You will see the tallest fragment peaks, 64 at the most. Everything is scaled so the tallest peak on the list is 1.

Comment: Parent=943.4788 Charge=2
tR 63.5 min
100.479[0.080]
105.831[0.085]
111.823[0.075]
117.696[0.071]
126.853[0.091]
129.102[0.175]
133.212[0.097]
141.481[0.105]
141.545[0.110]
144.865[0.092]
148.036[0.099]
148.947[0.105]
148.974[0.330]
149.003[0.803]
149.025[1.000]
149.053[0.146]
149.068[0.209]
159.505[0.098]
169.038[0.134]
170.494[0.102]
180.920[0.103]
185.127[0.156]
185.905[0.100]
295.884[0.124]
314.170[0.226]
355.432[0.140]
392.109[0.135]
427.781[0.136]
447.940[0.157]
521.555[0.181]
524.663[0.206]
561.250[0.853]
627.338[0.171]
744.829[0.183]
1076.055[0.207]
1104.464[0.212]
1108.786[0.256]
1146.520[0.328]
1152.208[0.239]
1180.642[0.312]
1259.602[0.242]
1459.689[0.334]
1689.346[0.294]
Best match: LAEIEAIQESLQPSDKD
Confidence: 90%
Mods: none
Calculated monoisotopic mass: 1884.9317 Da
Explained intensity: 25%
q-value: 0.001
Ions assigned:
561.250	y5
1146.520	y10
1259.602	y11
1459.689	y13
185.127	b2
314.170	b3
627.338	b6

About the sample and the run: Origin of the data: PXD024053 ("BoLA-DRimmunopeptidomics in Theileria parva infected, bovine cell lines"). Species of origin: Bos taurus. Protease: none.